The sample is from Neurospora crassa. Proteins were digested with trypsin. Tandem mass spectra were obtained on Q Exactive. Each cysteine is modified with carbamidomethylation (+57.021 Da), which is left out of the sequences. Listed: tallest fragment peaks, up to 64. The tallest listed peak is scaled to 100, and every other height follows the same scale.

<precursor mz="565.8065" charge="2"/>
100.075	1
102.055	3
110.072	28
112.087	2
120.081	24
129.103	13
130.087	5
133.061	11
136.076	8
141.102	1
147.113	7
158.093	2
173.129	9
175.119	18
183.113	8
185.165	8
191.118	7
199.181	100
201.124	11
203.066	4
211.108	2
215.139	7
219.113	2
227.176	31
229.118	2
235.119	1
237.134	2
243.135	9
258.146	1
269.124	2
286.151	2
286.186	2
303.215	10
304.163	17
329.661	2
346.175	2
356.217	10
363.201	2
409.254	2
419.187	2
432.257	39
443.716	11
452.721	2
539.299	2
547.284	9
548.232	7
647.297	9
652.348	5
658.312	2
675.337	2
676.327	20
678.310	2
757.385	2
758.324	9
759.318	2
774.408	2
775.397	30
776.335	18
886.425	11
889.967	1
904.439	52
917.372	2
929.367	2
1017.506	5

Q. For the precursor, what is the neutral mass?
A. 1129.598 Da, from (m/z − 1.00728) × 2.

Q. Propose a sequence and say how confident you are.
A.
1. LIEVEDERK 99%

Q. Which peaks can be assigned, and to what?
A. {"102.055": "Imm-E", "112.087": "Imm-R-NH3", "129.103": "y1-H2O", "130.087": "y1-NH3", "147.113": "y1", "199.181": "a2", "201.124": "internal-EV-CO", "211.108": "internal-EV-H2O", "215.139": "internal-IE-CO", "227.176": "b2", "229.118": "internal-EV", "243.135": "internal-IE", "286.151": "internal-ER", "286.186": "y2-NH3", "303.215": "y2", "329.661": "y5-H2O 2+", "356.217": "b3", "432.257": "y3", "443.716": "y7-H2O 2+", "452.721": "y7 2+", "547.284": "y4", "658.312": "y5-H2O", "676.327": "y5", "757.385": "y6-H2O", "775.397": "y6", "886.425": "y7-H2O", "904.439": "y7"}

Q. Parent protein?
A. 40S ribosomal protein S6 (NCU08502, V5INQ2), residues 15 to 23.

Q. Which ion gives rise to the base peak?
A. The ion at m/z 199.181 is a2, corresponding to the first 2 residues (LI), charge 1+, minus CO.

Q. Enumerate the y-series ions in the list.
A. y1, y2, y3, y4, y5, y6 and y7.